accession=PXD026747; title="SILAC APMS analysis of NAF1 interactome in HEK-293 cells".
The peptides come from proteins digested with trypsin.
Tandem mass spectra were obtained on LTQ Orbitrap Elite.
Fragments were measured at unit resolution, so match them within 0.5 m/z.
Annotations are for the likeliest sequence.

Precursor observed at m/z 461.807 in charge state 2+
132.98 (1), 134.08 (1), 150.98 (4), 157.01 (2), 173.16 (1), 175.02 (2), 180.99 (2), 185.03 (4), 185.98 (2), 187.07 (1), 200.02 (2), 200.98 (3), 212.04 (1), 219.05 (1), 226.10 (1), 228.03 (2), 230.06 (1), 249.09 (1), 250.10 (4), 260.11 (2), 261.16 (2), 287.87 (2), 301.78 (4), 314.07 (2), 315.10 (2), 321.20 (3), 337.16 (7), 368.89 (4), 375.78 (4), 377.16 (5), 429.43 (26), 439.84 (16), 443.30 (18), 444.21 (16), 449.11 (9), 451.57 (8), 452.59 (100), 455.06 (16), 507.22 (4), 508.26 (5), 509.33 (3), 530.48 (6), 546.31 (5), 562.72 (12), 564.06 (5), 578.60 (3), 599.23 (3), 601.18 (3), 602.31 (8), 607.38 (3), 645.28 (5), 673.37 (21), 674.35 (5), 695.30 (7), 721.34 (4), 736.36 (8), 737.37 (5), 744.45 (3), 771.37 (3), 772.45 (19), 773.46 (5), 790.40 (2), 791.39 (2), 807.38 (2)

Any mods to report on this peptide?
Affirmative: a heavy SILAC label on R1 and a SILAC label on K8.

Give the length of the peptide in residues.
8 residues in total.

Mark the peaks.
250.10 y2 | 321.20 y3 | 377.16 b3 | 449.11 y4 | 452.59 prec-H2O++ | 546.31 y5 | 602.31 b5 | 673.37 b6 | 674.35 b6 iso1 | 744.45 a7 | 772.45 b7 | 773.46 b7 iso1

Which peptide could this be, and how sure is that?
1. R[Label:13C(6)]LTPQAVK[Label:2H(4)], probability 0.98

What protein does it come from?
Eukaryotic translation initiation factor 2 subunit 1 (EIF2S1, P05198), residues 183 to 190.

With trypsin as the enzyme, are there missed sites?
It has none.

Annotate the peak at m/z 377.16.
Peak at m/z 377.16, assigned b3: the first 3 residues (RLT), charge 1+.